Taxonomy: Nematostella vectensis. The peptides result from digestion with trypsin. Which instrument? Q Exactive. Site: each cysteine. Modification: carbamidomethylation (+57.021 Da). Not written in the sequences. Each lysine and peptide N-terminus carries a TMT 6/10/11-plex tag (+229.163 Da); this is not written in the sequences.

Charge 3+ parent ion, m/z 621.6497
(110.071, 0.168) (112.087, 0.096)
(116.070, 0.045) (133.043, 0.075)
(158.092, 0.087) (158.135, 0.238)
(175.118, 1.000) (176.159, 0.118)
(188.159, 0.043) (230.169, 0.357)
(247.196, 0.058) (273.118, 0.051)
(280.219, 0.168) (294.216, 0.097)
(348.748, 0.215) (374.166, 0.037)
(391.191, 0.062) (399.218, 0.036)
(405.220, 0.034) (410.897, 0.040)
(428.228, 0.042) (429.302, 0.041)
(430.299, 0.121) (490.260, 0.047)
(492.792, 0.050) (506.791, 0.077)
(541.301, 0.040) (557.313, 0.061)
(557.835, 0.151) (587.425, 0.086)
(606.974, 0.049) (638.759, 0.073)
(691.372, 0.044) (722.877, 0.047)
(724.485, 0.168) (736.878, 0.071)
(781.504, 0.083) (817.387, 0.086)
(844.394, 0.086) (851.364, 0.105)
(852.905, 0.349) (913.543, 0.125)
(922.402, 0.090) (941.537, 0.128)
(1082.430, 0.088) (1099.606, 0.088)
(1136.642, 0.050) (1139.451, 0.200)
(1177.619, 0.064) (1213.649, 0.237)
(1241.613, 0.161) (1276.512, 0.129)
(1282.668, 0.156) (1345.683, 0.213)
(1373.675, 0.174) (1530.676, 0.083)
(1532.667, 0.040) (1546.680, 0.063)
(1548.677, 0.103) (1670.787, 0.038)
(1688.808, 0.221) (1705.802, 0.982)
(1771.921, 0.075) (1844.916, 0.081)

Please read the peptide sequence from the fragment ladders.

Precursor m/z 621.6497 at 3+ works out to 1861.927 Da neutral mass.

y series, reading in from the C-terminus, initial value water plus a proton (19.018):
y1 175.118: +156.100 = R
y3 391.191: +216.073 = a gap, perhaps D + T, or E + S
y4 490.260: +99.069 = V
y ion 851.364: +361.104 = a gap of unknown composition
y ion 922.402: +71.038 = A
y ion 1082.430: +160.028 = C(+57.02)
y ion 1139.451: +57.021 = G
y ion 1276.512: +137.061 = H
Mass difference, last y ion to MH+: 586.42 = K(+229.16) with the terminal +229.16

The b series is read from the N-terminus and starts from a proton (1.007):
b1 587.425: +586.418 = K(+229.16) with the terminal +229.16
b2 724.485: +137.060 = H
b3 781.504: +57.019 = G
b4 941.537: +160.033 = C(+57.02)
b6 1099.606: +158.069 = a gap, perhaps A + S, or G + T
b7 1213.649: +114.043 = N
b8 1373.675: +160.026 = C(+57.02)
b ion 1688.808: +315.133 = a gap, perhaps E + W
Taking water and the last b ion from MH+ leaves 156.12 = R

b 1099.606 plus y 851.364 differs from the neutral mass plus two protons by 87.03 = S

The steps fix KHGCASNCV[216.073]R, where a mass stands for residues that they leave open.

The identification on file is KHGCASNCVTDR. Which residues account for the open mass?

216.073: TD, 216.075 by calculation
Whole peptide: calculated 1861.929 Da, measured 1861.927.

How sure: 99%
Peak assignments: 110.07 imm H, 112.09 imm R-NH3, 133.04 imm C(cam), 158.09 y1-NH3, 175.12 y1, 230.17 intact tag, 273.12 y2-NH3, 294.22 b1 2+, 374.17 y3-NH3, 391.19 y3, 490.26 y4, 506.79 b5 2+, 541.30 b6-H2O 2+, 587.43 b1, 638.76 y11 2+, 724.49 b2, 736.88 b9 2+, 781.50 b3, 851.36 y7, 913.54 a4, 922.40 y8, 941.54 b4, 1082.43 y9, 1099.61 b6, 1139.45 y10, 1213.65 b7, 1276.51 y11, 1345.68 a8, 1373.68 b8, 1688.81 b11